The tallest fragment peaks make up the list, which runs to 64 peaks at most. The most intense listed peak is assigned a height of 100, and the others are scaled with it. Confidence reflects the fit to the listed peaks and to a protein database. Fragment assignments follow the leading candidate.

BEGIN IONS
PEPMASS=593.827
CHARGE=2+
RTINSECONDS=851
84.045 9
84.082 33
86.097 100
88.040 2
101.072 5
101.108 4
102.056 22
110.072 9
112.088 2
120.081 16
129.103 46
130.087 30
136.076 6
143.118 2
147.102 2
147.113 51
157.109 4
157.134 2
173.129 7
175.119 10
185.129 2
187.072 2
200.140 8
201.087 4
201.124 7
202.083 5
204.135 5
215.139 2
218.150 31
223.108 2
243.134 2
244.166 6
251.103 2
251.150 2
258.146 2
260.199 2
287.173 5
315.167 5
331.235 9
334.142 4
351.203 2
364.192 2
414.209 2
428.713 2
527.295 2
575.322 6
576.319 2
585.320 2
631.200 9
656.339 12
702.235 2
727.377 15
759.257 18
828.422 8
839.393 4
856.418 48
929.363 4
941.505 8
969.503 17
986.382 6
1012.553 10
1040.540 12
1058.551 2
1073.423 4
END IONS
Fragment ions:
m/z 86.097: imm L/I
m/z 147.113: y1
m/z 856.418: b7
m/z 129.103: y1-H2O
m/z 84.082: imm K-NH3
m/z 218.150: y2
m/z 130.087: y1-NH3
m/z 102.056: imm E
m/z 969.503: b8
m/z 727.377: b6
m/z 656.339: b5
m/z 1040.540: b9
m/z 331.235: y3
m/z 84.045: imm E-H2O
m/z 941.505: a8
m/z 828.422: a7
m/z 200.140: y2-H2O
m/z 201.124: y2-NH3
m/z 101.072: imm Q
m/z 101.108: imm K
m/z 201.087: int. EA
m/z 839.393: b7-NH3
m/z 243.134: int. EL
m/z 428.713: b7^2+
m/z 215.139: int. EL-CO
m/z 414.209: b3
m/z 157.134: int. LA-CO
m/z 112.088: imm R-NH3
m/z 364.192: b6^2+
m/z 185.129: int. LA
m/z 527.295: b4
ID: RQELEAELAK, 99%
Modified residues: none
Molecular formula: C50H87N15O18
Theoretical neutral mass: 1185.6354 Da
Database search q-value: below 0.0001
Organism: Mus musculus
Residues whose order the peaks leave open: R1-E3

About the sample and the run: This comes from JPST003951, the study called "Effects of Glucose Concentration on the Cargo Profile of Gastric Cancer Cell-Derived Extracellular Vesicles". The sample was sourced from Mus musculus. The sample: strain: GAN-KP gastric cancer cells; material: extracellular vesicles from conditioned medium. Proteolysis: trypsin. Mass spectrometer: Q Exactive.